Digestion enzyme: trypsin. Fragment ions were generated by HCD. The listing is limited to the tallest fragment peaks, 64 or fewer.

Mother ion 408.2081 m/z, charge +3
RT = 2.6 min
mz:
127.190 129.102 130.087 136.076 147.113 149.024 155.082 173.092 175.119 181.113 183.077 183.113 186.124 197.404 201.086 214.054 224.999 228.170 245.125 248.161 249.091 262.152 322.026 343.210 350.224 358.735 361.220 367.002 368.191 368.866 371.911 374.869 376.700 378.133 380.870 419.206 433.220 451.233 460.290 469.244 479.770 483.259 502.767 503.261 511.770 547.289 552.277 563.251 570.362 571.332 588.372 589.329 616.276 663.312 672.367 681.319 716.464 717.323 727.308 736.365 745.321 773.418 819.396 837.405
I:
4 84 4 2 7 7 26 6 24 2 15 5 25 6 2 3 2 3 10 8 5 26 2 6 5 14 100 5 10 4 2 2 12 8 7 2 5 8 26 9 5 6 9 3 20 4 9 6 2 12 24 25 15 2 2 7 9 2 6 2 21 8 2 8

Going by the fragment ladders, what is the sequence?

From precursor m/z 408.2081 and charge 3+, the neutral mass comes to 1221.602 Da.

y ions, from the C-terminus, starting at water plus a proton (19.018):
y1 175.119: +156.101 = R
y2 262.152: +87.033 = S
y3 361.220: +99.068 = V
y4 460.290: +99.070 = V
y5 589.329: +129.039 = E
y6 736.365: +147.036 = M(+15.99)
y7 837.405: +101.040 = T
From the last y ion to the whole peptide (MH+): 385.20 = a gap (residues unknown)

That gives [gap 385.20]TM[Oxidation]EVVSR; these steps do not settle the rest.

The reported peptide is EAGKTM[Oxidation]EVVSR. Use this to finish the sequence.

EAGK weighs 385.196, for the gap of 385.20.
Peptide mass: 1221.602 Da (calculated).

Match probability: 99%
Peak identities: 173.092 [a(2)], 175.119 [y(1)], 181.113 [y(3)++], 183.077 [b(2)-H2O], 186.124 [internal-GK], 201.086 [b(2)], 245.125 [y(2)-NH3], 249.091 [internal-TM[Oxidation]], 262.152 [y(2)], 343.210 [y(3)-H2O], 361.220 [y(3)], 368.191 [b(4)-H2O], 378.133 [internal-TM[Oxidation]E], 419.206 [y(7)++], 460.290 [y(4)], 469.244 [b(5)-H2O], 479.770 [y(9)-CH4SO++], 483.259 [y(8)++], 502.767 [y(9)-H2O++], 503.261 [y(9)-NH3++], 511.770 [y(9)++], 547.289 [y(10)++], 589.329 [y(5)], 616.276 [b(6)-H2O], 672.367 [y(6)-CH4SO], 736.365 [y(6)], 745.321 [b(7)-H2O], 773.418 [y(7)-CH4SO], 819.396 [y(7)-H2O], 837.405 [y(7)]